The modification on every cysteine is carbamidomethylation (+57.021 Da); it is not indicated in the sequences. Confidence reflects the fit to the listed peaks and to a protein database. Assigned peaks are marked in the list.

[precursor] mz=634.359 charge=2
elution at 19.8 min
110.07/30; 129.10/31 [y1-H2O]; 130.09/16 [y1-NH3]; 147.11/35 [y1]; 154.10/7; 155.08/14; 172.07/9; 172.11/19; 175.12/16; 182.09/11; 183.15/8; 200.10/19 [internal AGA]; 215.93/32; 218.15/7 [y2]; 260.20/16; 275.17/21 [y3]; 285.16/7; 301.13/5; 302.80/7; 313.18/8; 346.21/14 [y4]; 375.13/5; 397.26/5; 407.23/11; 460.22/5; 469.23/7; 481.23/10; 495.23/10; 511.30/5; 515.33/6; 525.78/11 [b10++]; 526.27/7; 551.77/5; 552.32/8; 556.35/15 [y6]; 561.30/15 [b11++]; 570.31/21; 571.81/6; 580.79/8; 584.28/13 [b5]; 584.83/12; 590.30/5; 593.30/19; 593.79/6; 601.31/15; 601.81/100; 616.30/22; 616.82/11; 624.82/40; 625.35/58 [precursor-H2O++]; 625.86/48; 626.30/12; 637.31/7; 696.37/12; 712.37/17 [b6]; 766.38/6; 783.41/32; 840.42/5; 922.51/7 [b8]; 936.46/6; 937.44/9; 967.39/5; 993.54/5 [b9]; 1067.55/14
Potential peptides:
1. [Acetyl]-RAQGEKPLAGAK (prob. 75%)

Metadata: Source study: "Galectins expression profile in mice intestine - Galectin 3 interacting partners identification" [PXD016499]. Species sampled: Mus musculus. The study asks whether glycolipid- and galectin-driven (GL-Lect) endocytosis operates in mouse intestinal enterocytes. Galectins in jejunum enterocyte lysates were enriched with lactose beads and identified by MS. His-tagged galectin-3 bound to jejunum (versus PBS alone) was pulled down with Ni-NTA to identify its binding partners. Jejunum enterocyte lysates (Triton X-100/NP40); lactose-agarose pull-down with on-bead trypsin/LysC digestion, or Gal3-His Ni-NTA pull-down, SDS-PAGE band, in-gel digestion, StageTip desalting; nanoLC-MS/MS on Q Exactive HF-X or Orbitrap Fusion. The sample was digested using trypsin. Note that fragmentation was by HCD.